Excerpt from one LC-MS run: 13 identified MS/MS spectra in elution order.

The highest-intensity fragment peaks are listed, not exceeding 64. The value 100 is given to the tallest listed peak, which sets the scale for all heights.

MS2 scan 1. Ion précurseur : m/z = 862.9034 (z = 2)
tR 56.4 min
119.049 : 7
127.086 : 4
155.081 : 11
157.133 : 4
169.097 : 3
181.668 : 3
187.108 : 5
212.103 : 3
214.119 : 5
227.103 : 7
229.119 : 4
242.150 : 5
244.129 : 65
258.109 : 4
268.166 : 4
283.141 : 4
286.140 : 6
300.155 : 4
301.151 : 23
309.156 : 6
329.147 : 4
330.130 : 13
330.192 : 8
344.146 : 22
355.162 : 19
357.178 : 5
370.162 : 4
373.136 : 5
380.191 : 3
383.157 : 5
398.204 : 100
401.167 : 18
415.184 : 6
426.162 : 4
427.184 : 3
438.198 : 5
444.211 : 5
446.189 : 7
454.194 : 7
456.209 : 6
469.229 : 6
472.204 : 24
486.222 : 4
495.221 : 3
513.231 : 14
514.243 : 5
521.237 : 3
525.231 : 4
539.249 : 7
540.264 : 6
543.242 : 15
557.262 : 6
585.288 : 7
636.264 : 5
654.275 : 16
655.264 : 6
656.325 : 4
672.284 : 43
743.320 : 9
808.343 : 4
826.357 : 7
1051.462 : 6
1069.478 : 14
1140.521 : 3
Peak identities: 244.13 is y3, 301.15 is y4, 398.20 is y5, 513.23 is y6, 1069.48 is y11, 1140.52 is y12, 229.12 is b2, 344.15 is b3, 585.29 is b6, 656.33 is b7, 283.14 is y4-H2O, 495.22 is y6-H2O, 826.36 is y9-NH3, 1051.46 is y11-H2O, 127.09 is PG-CO internal, 155.08 is PG internal, 169.10 is AP internal, 212.10 is GPG internal, 214.12 is AAA internal, 227.10 is PE internal, 242.15 is VAA internal, 258.11 is EQ internal, 286.14 is DVA internal, 309.16 is PGPG internal, 330.13 is DDV internal, 355.16 is PEQ internal, 357.18 is DVAA internal, 401.17 is DDVA internal, 415.18 is TTDP internal, 446.19 is QTTD internal, 456.21 is PEQT internal, 672.28 is PEQTTD internal
Top candidate: IDDVAAAPEQTTDPGPGA, confident
Matched intensity: 69% | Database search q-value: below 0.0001

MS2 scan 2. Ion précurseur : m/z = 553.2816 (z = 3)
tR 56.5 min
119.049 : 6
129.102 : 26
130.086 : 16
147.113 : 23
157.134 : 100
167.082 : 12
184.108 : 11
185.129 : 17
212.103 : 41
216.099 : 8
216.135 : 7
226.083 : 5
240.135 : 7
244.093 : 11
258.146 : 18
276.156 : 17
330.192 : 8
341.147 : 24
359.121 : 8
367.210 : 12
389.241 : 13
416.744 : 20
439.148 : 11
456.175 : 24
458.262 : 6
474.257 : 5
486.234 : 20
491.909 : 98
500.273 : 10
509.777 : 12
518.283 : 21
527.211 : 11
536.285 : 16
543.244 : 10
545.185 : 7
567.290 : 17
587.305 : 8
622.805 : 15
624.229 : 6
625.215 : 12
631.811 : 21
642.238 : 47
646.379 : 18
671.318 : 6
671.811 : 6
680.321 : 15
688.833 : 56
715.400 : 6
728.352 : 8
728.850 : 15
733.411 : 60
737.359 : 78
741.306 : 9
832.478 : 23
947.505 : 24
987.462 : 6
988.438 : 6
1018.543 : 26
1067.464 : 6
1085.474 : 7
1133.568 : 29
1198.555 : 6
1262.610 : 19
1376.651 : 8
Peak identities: 147.11 is y1, 276.16 is y2, 389.24 is y3, 518.28 is y4, 646.38 is y5, 733.41 is y6, 367.21 is y6^2, 832.48 is y7, 416.74 is y7^2, 947.51 is y8, 474.26 is y8^2, 1018.54 is y9, 509.78 is y9^2, 1133.57 is y10, 567.29 is y10^2, 1262.61 is y11, 631.81 is y11^2, 1376.65 is y12, 688.83 is y12^2, 737.36 is y13^2, 491.91 is y13^3, 185.13 is b2, 129.10 is y1-H2O, 130.09 is y1-NH3, 258.15 is y2-H2O, 500.27 is y4-H2O, 715.40 is y6-H2O, 622.81 is y11-H2O^2, 680.32 is y12-NH3^2, 728.35 is y13-H2O^2, 728.85 is y13-NH3^2, 157.13 is a2, 184.11 is PN-CO internal, 212.10 is PN internal, 216.10 is NE-CO internal, 216.14 is SK internal, 226.08 is NE-H2O internal, 244.09 is NE internal, 341.15 is PNE internal, 359.12 is NED internal, 456.18 is PNED internal, 458.26 is SKEI internal, 527.21 is PNEDA internal, 642.24 is PNEDAD internal
Top candidate: ALPNEDADVSKEIEK, confident
Matched intensity: 86% | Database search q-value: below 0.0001

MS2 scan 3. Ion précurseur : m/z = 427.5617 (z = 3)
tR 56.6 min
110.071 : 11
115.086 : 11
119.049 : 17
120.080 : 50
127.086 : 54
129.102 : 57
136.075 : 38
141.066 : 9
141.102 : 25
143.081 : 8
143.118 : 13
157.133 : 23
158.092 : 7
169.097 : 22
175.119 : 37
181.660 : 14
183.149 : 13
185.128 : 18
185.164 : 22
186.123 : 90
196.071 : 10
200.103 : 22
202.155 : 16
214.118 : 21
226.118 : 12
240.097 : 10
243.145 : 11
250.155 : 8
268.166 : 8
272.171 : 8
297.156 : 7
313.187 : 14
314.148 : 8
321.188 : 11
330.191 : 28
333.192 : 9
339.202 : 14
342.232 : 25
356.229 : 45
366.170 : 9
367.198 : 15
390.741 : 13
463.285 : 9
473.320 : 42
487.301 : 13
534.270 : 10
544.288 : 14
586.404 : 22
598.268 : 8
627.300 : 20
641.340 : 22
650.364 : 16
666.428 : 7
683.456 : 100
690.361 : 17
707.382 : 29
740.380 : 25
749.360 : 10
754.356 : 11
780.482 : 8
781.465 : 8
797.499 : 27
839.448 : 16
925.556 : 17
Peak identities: 175.12 is y1, 627.30 is y6, 314.15 is y6^2, 740.38 is y7, 839.45 is y8, 158.09 is y1-NH3, 129.10 is a2, 110.07 is Imm-H
Top candidate: GVDGIVLSNHGGR, probable
Matched intensity: 14% | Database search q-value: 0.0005

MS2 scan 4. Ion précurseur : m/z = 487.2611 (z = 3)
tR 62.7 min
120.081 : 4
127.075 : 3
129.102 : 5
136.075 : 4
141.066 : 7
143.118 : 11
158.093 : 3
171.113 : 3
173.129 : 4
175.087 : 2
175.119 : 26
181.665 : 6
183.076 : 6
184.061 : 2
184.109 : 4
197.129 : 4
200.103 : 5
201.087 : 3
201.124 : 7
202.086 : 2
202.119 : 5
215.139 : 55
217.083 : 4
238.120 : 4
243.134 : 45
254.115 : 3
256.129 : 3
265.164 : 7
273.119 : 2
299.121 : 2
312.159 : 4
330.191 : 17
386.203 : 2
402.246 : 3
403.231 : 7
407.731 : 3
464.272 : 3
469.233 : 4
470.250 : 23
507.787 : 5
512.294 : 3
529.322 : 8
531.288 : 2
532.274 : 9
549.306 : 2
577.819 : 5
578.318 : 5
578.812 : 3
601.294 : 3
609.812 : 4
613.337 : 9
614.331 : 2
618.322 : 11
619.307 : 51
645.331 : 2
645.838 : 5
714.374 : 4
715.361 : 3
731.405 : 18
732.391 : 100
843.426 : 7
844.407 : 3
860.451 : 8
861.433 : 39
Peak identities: 175.12 is y1, 529.32 is y4, 265.16 is y4^2, 407.73 is y7^2, 464.27 is y8^2, 507.79 is y9^2, 609.81 is y11^2, 645.33 is y12^2, 171.11 is b2, 158.09 is y1-NH3, 512.29 is y4-NH3, 577.82 is y11-CH4SO^2, 613.34 is y12-CH4SO^2, 143.12 is a2, 578.32 is y11-CH4SO^2 isotope
Top candidate: GLAGM(ox)SLGLDPTRR, probable
Matched intensity: 16% | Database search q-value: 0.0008

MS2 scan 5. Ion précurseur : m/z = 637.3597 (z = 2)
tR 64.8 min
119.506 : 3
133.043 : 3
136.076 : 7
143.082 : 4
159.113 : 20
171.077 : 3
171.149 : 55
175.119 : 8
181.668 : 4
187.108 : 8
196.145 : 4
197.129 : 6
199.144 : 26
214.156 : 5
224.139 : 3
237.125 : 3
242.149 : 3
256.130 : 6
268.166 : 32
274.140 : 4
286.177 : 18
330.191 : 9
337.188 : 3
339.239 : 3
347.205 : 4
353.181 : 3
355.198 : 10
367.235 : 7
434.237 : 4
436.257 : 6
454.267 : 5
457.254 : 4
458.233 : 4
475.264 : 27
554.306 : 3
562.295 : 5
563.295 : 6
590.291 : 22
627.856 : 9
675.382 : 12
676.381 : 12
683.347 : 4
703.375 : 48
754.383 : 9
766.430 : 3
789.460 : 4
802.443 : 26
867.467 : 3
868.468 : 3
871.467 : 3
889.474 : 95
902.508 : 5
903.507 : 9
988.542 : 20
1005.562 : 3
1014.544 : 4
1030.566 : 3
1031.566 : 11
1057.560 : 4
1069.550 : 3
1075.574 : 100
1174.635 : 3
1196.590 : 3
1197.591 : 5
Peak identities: 175.12 is y1, 347.21 is y3, 475.26 is y4, 590.29 is y5, 703.38 is y6, 802.44 is y7, 889.47 is y8, 988.54 is y9, 1075.57 is y10, 1174.64 is y11, 199.14 is b2, 286.18 is b3, 457.25 is y4-H2O, 458.23 is y4-NH3, 871.47 is y8-H2O, 1057.56 is y10-H2O, 268.17 is b3-H2O, 367.24 is b4-H2O, 454.27 is b5-H2O, 171.15 is a2, 159.11 is VS-CO internal, 187.11 is VS internal, 256.13 is SVS-H2O internal, 274.14 is SVS internal
Top candidate: VVSVSVIDQTAR, confident
Matched intensity: 73% | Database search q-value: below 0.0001
Another precursor seems to contribute: STC(cam)TYVGASNLAELHER/3 at m/z 636.63, with 554.31 is y4, 683.35 is y5, 754.38 is y6, 867.47 is y7

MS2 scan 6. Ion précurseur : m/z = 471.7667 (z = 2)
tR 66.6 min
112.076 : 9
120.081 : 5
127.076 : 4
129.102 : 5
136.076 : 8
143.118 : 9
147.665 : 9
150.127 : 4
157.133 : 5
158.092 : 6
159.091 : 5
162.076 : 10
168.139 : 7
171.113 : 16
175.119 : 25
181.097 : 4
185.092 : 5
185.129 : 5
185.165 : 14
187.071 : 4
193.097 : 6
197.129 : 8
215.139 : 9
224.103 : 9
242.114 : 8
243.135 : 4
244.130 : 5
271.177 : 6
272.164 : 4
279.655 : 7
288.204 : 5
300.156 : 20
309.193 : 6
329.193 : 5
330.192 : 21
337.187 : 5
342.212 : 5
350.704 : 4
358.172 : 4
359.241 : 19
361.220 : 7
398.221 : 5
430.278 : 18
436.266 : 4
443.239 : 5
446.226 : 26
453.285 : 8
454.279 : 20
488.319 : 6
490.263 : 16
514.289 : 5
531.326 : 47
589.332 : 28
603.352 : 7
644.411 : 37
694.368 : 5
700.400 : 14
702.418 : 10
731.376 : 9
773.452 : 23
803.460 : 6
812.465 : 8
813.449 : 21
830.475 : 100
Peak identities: 175.12 is y1, 288.20 is y2, 488.32 is y4, 603.35 is y5, 700.40 is y6, 350.70 is y6^2, 243.14 is b2, 158.09 is y1-NH3, 271.18 is y2-NH3, 215.14 is a2
Top candidate: LEPDSILR, probable
Matched intensity: 11% | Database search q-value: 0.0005
Another precursor seems to contribute: IGELTAALR/2 at m/z 472.28, with 171.11 is b2, 300.16 is b3, 359.24 is y3, 430.28 is y4, 514.29 is b5, 531.33 is y5, 644.41 is y6, 773.45 is y7, 830.48 is y8

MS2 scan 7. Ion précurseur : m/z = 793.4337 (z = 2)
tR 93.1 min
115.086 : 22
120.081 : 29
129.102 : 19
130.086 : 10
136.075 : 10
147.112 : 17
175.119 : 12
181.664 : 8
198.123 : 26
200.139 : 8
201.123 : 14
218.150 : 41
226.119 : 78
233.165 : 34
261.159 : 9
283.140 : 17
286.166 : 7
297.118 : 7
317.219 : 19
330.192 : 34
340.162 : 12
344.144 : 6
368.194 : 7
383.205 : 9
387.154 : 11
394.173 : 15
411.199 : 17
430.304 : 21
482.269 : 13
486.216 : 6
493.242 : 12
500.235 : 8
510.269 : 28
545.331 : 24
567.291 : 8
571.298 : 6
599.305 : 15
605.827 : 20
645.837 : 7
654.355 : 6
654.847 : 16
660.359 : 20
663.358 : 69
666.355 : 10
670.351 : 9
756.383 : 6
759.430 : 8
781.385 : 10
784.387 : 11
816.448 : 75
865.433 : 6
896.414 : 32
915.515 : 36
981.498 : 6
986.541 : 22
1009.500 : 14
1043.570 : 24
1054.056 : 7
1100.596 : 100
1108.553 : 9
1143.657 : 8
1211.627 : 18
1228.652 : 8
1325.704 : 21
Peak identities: 147.11 is y1, 218.15 is y2, 317.22 is y3, 430.30 is y4, 545.33 is y5, 660.36 is y6, 759.43 is y7, 816.45 is y8, 915.52 is y9, 986.54 is y10, 1043.57 is y11, 1100.60 is y12, 1228.65 is y13, 1325.70 is y14, 663.36 is y14^2, 261.16 is b2, 129.10 is y1-H2O, 130.09 is y1-NH3, 200.14 is y2-H2O, 201.12 is y2-NH3, 1211.63 is y13-NH3, 605.83 is y13-H2O^2, 654.36 is y14-H2O^2, 654.85 is y14-NH3^2, 233.17 is a2, 198.12 is PQ-CO internal, 226.12 is PQ internal, 283.14 is PQG internal, 340.16 is PQGG internal, 344.14 is DDL internal, 387.15 is GVDD internal, 411.20 is PQGGA internal, 510.27 is PQGGAV internal, 120.08 is Imm-F
Top candidate: LFPQGGAVGVDDLVAK, confident
Matched intensity: 72% | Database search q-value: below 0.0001

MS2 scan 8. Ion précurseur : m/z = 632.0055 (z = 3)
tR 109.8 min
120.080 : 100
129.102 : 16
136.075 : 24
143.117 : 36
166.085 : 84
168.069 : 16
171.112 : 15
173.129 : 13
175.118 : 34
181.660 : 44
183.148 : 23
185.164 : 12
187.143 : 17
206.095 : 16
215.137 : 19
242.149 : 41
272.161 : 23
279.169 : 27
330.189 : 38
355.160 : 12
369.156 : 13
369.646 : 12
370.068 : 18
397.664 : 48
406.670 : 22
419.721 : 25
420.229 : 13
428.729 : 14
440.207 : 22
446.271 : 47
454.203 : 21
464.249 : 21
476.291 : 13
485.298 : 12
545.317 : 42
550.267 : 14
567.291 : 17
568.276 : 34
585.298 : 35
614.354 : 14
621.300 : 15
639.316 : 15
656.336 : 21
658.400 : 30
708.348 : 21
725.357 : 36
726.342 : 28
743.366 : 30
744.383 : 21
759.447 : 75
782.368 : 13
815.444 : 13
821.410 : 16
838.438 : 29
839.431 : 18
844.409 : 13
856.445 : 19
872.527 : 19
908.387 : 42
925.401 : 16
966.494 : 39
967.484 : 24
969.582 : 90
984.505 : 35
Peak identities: 175.12 is y1, 545.32 is y4, 658.40 is y5, 759.45 is y6, 872.53 is y7, 969.58 is y8, 485.30 is y8^2, 406.67 is b7^2, 568.28 is b10^2, 476.29 is y8-H2O^2, 369.16 is b6-H2O^2, 369.65 is b6-NH3^2, 397.66 is b7-H2O^2, 908.39 is b8-NH3, 454.20 is b8-H2O^2
Top candidate: QQM(ox)VDHGLPLTLWLAR, probable
Matched intensity: 29% | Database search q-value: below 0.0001

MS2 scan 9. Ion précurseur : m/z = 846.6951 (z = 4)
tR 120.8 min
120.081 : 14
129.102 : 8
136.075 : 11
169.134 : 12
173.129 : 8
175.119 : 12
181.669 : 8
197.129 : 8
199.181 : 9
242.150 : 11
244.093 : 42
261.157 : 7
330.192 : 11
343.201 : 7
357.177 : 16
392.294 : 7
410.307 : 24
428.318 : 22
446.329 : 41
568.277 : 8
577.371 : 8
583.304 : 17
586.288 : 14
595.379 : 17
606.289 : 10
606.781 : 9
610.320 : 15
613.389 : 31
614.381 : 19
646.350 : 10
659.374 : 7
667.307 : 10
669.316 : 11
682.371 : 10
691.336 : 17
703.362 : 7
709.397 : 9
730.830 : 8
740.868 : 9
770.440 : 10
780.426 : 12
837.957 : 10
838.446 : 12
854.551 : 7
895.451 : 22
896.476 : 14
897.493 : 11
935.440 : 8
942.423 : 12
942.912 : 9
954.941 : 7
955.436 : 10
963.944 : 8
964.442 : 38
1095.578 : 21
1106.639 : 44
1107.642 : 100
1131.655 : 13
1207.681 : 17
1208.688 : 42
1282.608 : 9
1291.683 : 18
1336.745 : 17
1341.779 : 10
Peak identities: 261.16 is y2, 610.32 is y5, 709.40 is y6, 780.43 is y7, 895.45 is y8, 1095.58 is y10, 1291.68 is y12, 646.35 is y12^2, 1208.69 is y23^2, 1282.61 is b13, 129.10 is y1-H2O, 120.08 is Imm-F
Top candidate: GLPAQGDDVDLSNVVLIIGSEPVSIDAVTTFNK, probable
Matched intensity: 19% | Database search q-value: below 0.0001

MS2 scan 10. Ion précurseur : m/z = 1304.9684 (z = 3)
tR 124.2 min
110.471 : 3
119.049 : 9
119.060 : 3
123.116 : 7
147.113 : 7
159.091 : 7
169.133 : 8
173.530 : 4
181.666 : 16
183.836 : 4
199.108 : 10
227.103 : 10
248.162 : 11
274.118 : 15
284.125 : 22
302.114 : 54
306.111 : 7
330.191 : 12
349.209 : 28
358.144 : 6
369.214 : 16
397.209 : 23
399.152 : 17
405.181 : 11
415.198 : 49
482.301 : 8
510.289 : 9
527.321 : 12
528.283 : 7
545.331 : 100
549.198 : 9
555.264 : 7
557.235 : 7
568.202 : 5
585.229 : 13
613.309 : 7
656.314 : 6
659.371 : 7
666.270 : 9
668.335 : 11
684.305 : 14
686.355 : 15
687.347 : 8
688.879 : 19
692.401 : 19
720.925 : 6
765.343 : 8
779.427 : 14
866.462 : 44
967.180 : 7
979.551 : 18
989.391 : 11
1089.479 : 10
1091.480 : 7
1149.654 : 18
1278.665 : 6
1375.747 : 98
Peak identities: 147.11 is y1, 248.16 is y2, 349.21 is y3, 545.33 is y5, 692.40 is y6, 779.43 is y7, 866.46 is y8, 979.55 is y9, 1149.65 is y11, 1375.75 is y13, 302.11 is b2, 415.20 is b3, 528.28 is b4, 686.36 is b6, 527.32 is y5-H2O, 668.34 is b6-H2O, 274.12 is a2, 199.11 is TP internal, 227.10 is PE internal, 284.13 is PAD internal, 306.11 is SM(ox)A internal, 369.21 is LGTP internal, 397.21 is PEGL internal, 399.15 is PADD internal, 405.18 is VSM(ox)A internal, 585.23 is PADDW internal, 684.31 is PADDWV internal, 159.09 is Imm-W
Top candidate: DWLLGTPADDWVSM(ox)AVVSDGSYGVPEGLISSFPVTTK, probable
Matched intensity: 74% | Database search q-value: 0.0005

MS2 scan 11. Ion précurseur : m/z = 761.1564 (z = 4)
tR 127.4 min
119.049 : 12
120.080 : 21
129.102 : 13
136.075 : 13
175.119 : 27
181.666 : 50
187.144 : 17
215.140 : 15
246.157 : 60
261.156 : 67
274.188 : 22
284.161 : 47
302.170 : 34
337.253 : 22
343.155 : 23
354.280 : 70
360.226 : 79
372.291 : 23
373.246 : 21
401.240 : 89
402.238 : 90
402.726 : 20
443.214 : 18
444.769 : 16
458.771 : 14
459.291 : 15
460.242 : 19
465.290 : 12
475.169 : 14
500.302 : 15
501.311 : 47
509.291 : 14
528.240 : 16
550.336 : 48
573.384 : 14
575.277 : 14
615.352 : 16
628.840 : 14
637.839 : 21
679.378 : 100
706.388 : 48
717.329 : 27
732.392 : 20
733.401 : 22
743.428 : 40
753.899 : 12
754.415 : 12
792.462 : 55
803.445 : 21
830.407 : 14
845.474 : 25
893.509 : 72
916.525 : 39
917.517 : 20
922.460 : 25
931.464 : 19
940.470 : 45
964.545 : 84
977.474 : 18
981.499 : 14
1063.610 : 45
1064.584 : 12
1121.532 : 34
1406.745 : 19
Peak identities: 175.12 is y1, 274.19 is y2, 550.34 is y4, 679.38 is y5, 792.46 is y6, 893.51 is y7, 964.55 is y8, 1063.61 is y9, 1406.75 is y12, 706.39 is b7, 803.45 is b8, 916.53 is b9, 458.77 is b9^2, 509.29 is b10^2, 940.47 is b18^2, 637.84 is b13-H2O^2, 931.46 is b18-H2O^2, 284.16 is ITS-H2O internal, 302.17 is ITS internal, 443.21 is EDVV internal, 475.17 is TEED internal, 136.08 is Imm-Y
Top candidate: LGLHVGEPITSSTLTEEDVVATIEYLVR, confident
Matched intensity: 41% | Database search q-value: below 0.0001

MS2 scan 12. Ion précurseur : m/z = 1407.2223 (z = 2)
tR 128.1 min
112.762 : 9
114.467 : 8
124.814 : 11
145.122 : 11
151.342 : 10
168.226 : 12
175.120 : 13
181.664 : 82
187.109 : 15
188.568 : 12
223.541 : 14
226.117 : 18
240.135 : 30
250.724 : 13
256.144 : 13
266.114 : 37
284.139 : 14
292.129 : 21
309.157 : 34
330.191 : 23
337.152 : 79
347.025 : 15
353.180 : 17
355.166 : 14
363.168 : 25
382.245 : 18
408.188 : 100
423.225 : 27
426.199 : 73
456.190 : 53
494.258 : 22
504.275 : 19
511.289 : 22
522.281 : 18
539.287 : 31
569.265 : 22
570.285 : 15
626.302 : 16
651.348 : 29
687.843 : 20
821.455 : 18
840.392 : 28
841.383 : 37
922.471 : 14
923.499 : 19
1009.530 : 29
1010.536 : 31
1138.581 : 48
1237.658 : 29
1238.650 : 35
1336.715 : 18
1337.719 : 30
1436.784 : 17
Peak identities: 504.28 is y5, 651.35 is y6, 821.46 is y8, 1009.53 is y10, 1138.58 is y11, 1237.66 is y12, 1336.72 is y13, 355.17 is b4, 426.20 is b5, 539.29 is b6, 266.11 is b3-H2O, 337.15 is b4-H2O, 408.19 is b5-H2O, 511.29 is a6, 226.12 is GPA internal, 240.14 is PAA internal, 363.17 is FTN internal, 456.19 is PWGD internal, 1010.54 is y10 isotope, 1337.72 is y13 isotope
Top candidate: EGPAALPWGDLGVDVVVESTGLFTNAAK, probable
Matched intensity: 53% | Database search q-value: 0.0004

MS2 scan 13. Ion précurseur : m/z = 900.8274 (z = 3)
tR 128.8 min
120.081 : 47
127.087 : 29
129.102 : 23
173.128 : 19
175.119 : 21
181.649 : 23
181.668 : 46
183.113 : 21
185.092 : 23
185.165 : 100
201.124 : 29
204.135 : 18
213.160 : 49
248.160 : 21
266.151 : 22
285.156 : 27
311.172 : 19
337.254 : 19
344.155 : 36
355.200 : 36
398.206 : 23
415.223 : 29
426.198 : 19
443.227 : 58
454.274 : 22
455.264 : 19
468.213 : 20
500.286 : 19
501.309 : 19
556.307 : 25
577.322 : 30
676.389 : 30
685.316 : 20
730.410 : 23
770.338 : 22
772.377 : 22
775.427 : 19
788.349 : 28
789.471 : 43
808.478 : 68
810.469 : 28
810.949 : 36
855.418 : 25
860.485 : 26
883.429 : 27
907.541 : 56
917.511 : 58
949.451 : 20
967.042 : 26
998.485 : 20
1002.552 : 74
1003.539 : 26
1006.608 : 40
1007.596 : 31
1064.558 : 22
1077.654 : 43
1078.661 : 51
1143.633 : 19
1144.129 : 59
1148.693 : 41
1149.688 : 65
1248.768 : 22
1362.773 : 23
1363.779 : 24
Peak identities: 175.12 is y1, 501.31 is y5, 808.48 is y8, 907.54 is y9, 454.27 is y9^2, 1006.61 is y10, 1077.65 is y11, 1148.69 is y12, 1362.77 is y14, 1143.63 is y24^2, 213.16 is b2, 415.22 is b4, 1064.56 is b11-NH3, 185.17 is a2, 285.16 is AVN internal, 355.20 is PSVA internal, 1078.66 is y11 isotope, 1363.78 is y14 isotope
Top candidate: LVSDPSVAVNVADADVAAVVGHLLAAAR, probable
Matched intensity: 34% | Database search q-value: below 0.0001

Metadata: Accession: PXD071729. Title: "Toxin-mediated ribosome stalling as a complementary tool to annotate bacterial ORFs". The sample was taken from Mycobacterium tuberculosis H37Rv. Cultures induced with anhydrotetracycline 36 h, labelled with azidohomoalanine 12 h; newly synthesized proteins captured on alkyne click-chemistry resin, on-column trypsin digestion; label-free LC-MS/MS on Orbitrap Eclipse. Proteolysis was carried out with trypsin. Which instrument? Orbitrap Eclipse.